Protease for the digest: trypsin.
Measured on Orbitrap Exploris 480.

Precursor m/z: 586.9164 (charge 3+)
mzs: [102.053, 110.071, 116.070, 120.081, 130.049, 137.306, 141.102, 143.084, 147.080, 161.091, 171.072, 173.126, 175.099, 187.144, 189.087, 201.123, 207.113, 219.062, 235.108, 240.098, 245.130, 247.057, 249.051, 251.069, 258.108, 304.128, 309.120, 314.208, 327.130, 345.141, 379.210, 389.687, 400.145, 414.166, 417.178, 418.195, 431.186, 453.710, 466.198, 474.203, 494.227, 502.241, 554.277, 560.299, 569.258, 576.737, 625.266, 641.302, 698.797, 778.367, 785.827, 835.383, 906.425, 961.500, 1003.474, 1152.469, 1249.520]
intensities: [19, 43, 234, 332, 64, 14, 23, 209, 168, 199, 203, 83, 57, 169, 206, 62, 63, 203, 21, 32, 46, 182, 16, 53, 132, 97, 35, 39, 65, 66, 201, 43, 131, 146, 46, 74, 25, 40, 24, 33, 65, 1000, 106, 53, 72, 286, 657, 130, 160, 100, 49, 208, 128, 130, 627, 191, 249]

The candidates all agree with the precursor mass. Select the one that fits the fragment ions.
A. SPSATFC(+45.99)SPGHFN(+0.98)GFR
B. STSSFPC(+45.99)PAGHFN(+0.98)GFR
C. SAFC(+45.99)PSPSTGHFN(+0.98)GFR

Option B. Count of matched b and y ions: 7 for A, 18 for B and 7 for C.

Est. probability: 0.99
Assigned peaks:
110.071  imm H
120.081  imm F
161.091  a2
189.087  b2
207.113  internal SF-CO
219.062  internal PC(+45.99)-CO
235.108  internal SF
245.130  internal FP
247.057  internal PC(+45.99)
258.108  b3-H2O
345.141  b4-H2O
379.210  y3
389.687  y6 2+
418.195  y7 2+
453.710  y8 2+
494.227  y4
502.241  y9 2+
576.737  y10 2+
625.266  y11 2+
641.302  y5
698.797  y12 2+
778.367  y6
785.827  y14 2+
835.383  y7
906.425  y8
1003.474  y9
1152.469  y10
1249.520  y11